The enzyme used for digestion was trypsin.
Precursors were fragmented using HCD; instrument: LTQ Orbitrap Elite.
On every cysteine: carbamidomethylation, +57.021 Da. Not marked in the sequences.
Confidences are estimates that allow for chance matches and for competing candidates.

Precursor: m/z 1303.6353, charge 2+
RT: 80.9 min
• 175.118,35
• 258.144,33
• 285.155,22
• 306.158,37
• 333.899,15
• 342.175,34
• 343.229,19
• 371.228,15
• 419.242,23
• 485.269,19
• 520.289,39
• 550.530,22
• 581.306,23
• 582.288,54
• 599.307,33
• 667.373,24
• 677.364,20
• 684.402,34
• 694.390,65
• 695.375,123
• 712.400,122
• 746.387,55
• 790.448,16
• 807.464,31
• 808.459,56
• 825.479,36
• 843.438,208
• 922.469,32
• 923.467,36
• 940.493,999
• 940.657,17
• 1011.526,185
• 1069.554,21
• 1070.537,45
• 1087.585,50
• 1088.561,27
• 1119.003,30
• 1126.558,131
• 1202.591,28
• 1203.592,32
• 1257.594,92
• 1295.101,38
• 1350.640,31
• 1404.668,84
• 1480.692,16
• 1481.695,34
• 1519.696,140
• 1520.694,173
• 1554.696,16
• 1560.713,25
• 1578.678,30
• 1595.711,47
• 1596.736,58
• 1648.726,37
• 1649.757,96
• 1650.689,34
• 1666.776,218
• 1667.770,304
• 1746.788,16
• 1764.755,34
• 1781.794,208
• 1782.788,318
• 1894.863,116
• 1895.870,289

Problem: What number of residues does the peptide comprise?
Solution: 23 residues.

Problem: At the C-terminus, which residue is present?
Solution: It is arginine (R).

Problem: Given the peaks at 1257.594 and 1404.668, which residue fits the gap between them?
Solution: Observed difference: 147.074. Matching residue: phenylalanine (F). Residue mass: 147.068.

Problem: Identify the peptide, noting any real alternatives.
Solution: SLGINNLLDFDFMDAPPPETLMR
ID confidence: very high, 99%
Alternatives: none

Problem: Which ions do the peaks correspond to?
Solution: 175.12 -> y1; 258.14 -> b3; 285.16 -> int. GIN; 306.16 -> y2; 342.18 -> int. INN; 371.23 -> b4; 419.24 -> y3; 485.27 -> b5; 520.29 -> y4; 581.31 -> b6-H2O; 582.29 -> b6-NH3; 599.31 -> b6; 684.40 -> a7; 694.39 -> b7-H2O; 695.38 -> b7-NH3; 712.40 -> b7; 746.39 -> y6; 807.46 -> b8-H2O; 808.46 -> b8-NH3; 825.48 -> b8; 843.44 -> y7; 922.47 -> y8-H2O; 923.47 -> b9-NH3; 940.49 -> b9; 1011.53 -> y9; 1069.55 -> b10-H2O; 1070.54 -> b10-NH3; 1087.59 -> b10; 1126.56 -> y10; 1202.59 -> b11; 1203.59 -> y21(2+); 1257.59 -> y11; 1295.10 -> parent-NH3(2+); 1404.67 -> y12; 1480.69 -> b13; 1519.70 -> y13; 1520.69 -> y13 iso1; 1595.71 -> b14; 1648.73 -> y14-H2O; 1649.76 -> b15-NH3; 1666.78 -> b15; 1667.77 -> b15 iso1; 1746.79 -> b16-NH3; 1764.76 -> y15-NH3; 1781.79 -> y15; 1782.79 -> y15 iso1; 1894.86 -> y16